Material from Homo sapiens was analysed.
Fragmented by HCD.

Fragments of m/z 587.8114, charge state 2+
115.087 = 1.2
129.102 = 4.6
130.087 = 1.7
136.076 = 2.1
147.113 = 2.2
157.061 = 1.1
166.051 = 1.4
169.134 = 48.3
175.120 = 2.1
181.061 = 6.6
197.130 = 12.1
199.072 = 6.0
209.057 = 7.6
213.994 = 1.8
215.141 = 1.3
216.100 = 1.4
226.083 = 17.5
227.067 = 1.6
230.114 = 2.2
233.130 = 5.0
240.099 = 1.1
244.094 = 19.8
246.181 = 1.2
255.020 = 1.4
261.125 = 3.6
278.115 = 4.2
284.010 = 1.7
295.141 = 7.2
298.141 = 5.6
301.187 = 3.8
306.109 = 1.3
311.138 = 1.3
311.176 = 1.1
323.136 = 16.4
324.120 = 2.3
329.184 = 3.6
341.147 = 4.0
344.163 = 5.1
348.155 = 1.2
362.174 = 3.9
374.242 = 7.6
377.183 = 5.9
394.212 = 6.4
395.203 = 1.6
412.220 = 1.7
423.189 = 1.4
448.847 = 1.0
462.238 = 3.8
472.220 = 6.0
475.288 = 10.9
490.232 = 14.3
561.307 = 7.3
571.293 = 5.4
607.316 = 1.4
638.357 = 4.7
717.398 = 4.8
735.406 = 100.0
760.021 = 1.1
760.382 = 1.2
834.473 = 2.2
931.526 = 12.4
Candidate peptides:
- ENPVPYTGAVK (prob. 0.99)
Chemical formula: C53H83N13O17 | Precursor mass error: +4.5 ppm | Intensity explained: 76% | Species: Homo sapiens
Explained peaks: 735.406: y7, 169.134: internal-PV-28, 244.094: b2, 226.083: b2-18, 323.136: b3-18, 490.232: internal-PYTGA, 931.526: y9, 197.130: internal-PV, 475.288: y5, 374.242: y4, 344.163: internal-PYT-18, 233.130: internal-PY-28, 717.398: y7-18, 638.357: y6, 129.102: y1-18, 341.147: b3, 362.174: internal-PYT, 329.184: internal-TGAV, 261.125: internal-PY, 324.120: b3-17, 230.114: internal-TGA, 147.113: y1, 834.473: y8, 136.076: immonium Y, 130.087: y1-17, 227.067: b2-17, 216.100: a2, 423.189: b4-17, 246.181: y2